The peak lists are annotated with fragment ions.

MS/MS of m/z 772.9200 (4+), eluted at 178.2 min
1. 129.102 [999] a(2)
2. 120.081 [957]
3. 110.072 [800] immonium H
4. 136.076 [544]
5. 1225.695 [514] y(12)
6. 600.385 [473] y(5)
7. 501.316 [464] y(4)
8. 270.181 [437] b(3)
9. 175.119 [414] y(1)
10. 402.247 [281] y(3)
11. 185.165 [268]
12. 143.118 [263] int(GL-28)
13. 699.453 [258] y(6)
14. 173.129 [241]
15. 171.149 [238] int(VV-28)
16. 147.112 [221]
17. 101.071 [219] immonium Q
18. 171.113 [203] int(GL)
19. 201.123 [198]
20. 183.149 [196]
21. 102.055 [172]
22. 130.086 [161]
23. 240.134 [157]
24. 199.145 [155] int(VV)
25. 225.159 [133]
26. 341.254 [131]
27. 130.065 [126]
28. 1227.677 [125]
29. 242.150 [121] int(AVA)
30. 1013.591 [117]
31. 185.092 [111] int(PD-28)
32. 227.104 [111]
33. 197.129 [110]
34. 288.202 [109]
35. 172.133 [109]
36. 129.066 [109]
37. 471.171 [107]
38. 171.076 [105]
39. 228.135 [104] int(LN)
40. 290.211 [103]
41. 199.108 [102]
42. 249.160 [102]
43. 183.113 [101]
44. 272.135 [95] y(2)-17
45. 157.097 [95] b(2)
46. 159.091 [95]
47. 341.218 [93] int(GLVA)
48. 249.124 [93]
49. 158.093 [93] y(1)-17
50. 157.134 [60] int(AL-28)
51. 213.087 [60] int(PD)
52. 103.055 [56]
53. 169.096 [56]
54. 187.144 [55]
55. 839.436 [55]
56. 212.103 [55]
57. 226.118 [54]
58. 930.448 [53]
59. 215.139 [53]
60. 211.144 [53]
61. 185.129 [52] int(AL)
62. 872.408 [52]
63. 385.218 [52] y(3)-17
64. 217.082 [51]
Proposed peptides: {"VGLVASQKNDLDAVALMHPDGSAVVVVLNR at M+1": "uncertain", "VGLVASQKN[Deamidated]DLDAVALMHPDGSAVVVVLNR": "outside chance", "VGLVASQ[Deamidated]KNDLDAVALMHPDGSAVVVVLNR": "outside chance"}

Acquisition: Organism(s): Homo sapiens. Recorded for this sample: strain: HUVEC (primary human umbilical vein endothelial cells); material: endothelial cells; treatment: interleukin 1-beta; extract: cytoplasmic fraction; method: Q Exactive, data-dependent acquisition, label-free. Protease for the digest: trypsin. Frag. method: HCD.